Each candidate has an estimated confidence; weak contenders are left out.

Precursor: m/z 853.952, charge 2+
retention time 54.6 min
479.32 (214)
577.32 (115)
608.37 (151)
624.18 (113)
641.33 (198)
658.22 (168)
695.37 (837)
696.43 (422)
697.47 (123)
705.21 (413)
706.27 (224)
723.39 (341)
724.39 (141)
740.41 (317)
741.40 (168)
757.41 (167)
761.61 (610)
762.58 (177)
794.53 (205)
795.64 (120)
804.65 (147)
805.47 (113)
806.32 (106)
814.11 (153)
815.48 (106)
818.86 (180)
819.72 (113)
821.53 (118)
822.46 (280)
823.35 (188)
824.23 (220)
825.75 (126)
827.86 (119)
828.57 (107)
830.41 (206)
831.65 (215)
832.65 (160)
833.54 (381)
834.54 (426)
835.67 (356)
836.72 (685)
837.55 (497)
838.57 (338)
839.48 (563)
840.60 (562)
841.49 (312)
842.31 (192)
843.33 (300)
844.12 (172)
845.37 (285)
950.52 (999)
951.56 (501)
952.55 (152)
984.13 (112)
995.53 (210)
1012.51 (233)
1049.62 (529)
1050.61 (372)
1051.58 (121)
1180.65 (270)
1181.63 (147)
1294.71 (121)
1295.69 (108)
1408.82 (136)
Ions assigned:
* 479.32 = y(4)
* 608.37 = y(5)
* 641.33 = b(6)-NH3
* 658.22 = b(6)
* 695.37 = y(6)
* 696.43 = y(6) 13C
* 705.21 = y(13)(2+)
* 740.41 = b(7)-NH3
* 741.40 = b(7)-NH3 13C
* 757.41 = b(7)
* 761.61 = y(14)(2+)
* 794.53 = y(7)
* 795.64 = y(7) 13C
* 950.52 = y(9)
* 951.56 = y(9) 13C
* 995.53 = b(10)-NH3
* 1012.51 = b(10)
* 1049.62 = y(10)
* 1050.61 = y(10) 13C
* 1180.65 = y(11)
* 1181.63 = y(11) 13C
* 1294.71 = y(12)
* 1295.69 = y(12) 13C
* 1408.82 = y(13)
Proposed peptide: ANLNNMVVGVSEGFKK
Probability correct: 99%
Close rivals: -
Mods: none; Calculated mass: 1705.8821 Da; Explained intensity: 45%; Bond coverage: 10 of 15; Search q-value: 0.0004; Measured neutral mass: 1705.889 Da; Order taken from the database: A1-N2, V8-G9, G13-K16

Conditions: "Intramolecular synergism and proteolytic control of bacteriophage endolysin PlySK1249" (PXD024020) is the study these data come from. Species listed for the study: Streptococcus agalactiae FSL S3-026 and Streptococcus dysgalactiae subsp. equisimilis SK1249. Protein digestion was performed with trypsin. Low-resolution MS/MS; allow 0.5 m/z on fragment masses.